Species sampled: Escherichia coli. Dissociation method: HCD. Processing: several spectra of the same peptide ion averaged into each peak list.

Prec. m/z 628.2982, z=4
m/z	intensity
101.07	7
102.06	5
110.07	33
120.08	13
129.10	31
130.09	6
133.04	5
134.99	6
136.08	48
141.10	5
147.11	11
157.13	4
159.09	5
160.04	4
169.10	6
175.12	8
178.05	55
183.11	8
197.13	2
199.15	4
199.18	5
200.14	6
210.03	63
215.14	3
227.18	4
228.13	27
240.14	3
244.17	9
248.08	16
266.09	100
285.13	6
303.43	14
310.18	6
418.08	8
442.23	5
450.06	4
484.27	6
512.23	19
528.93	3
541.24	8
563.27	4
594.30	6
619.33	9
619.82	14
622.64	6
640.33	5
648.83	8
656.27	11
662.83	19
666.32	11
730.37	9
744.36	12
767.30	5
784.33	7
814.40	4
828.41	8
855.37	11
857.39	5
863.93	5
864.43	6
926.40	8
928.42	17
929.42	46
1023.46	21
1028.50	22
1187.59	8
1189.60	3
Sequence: AKFHWQFLEHYPAAQDC[Carbamidomethyl]AYK
Posterior probability: 99%
Elemental formula: C118H160N30O30S | Share of listed intensity explained: 41% | Backbone bonds with an ion: 12 of 19 | Species: Escherichia coli
Labelled peaks: y1 147.11, y2 310.18, y4 541.24, y5 656.27, y6 784.33, y7 855.37, y8 926.40, y9 1023.46, y9 2+ 512.23, b2 200.14, b4 484.27, b9 1187.59, b9 2+ 594.30, b10 2+ 662.83, b10 3+ 442.23, b11 2+ 744.36, b12 3+ 528.93, b13 2+ 828.41, b14 2+ 863.93, y1-H2O 129.10, y1-NH3 130.09, y6-NH3 767.30, b2-NH3 183.11, int(PAA) 240.14, immonium Q 101.07, immonium E 102.06, immonium H 110.07, immonium F 120.08, immonium C(cam) 133.04, immonium Y 136.08, immonium W 159.09, b14 2+ isotope 864.43